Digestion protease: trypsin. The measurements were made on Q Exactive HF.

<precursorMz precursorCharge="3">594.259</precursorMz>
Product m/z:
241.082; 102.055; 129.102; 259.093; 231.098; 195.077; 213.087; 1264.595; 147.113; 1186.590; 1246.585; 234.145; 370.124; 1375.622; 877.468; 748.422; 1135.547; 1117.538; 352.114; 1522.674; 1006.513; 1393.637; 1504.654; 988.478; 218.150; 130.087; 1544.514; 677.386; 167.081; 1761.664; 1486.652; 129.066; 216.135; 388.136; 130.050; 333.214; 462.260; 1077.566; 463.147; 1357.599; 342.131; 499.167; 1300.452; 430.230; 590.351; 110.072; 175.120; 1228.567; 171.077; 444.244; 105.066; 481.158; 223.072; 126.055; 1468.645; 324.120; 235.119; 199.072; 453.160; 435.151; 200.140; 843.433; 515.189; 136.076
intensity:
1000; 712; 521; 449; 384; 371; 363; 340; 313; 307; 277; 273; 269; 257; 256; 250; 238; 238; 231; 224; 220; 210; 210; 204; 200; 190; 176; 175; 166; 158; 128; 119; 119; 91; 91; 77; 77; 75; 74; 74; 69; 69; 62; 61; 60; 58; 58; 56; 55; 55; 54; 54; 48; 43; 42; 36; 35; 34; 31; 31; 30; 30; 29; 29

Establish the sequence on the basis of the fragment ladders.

With a charge of 3+, the precursor at m/z 594.259 amounts to 1779.755 Da as a neutral molecule.

y series, C-terminal residue first, counted from water plus a proton (19.018):
y1 147.113: +128.095 = K
y2 234.145: +87.032 = S
y3 333.214: +99.069 = V
y4 462.260: +129.046 = E
y5 590.351: +128.091 = K
y6 677.386: +87.035 = S
y7 748.422: +71.036 = A
y8 877.468: +129.046 = E
y9 1006.513: +129.045 = E
y10 1135.547: +129.034 = E
y11 1264.595: +129.048 = E
y12 1393.637: +129.042 = E
y13 1522.674: +129.037 = E
Mass difference, last y ion to MH+: 258.09 = possibly E + E

b series | from N-terminus | start H+ (1.007):
b2 259.093: +258.086 = possibly E + E
b3 388.136: +129.043 = E

So far the sequence reads (258.086 Da)EEEEEEASKEVSK, with masses in place of the unread parts.

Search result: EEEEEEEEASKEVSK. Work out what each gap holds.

258.086: EE, 258.085 by calculation
The peptide's calculated mass is 1779.753 Da.

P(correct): 99%
Peak annotations: 147.113 (y1+), 234.145 (y2+), 333.214 (y3+), 462.260 (y4+), 590.351 (y5+), 677.386 (y6+), 748.422 (y7+), 877.468 (y8+), 1006.513 (y9+), 1135.547 (y10+), 1264.595 (y11+), 1393.637 (y12+), 1522.674 (y13+), 259.093 (b2+), 388.136 (b3+), 129.102 (y1-H2O+), 130.087 (y1-NH3+), 216.135 (y2-H2O+), 444.244 (y4-H2O+), 430.230 (y8-H2O++), 1117.538 (y10-H2O+), 1246.585 (y11-H2O+), 1375.622 (y12-H2O+), 1504.654 (y13-H2O+), 241.082 (b2-H2O+), 370.124 (b3-H2O+), 499.167 (b4-H2O+), 102.055 (a1+), 231.098 (a2+)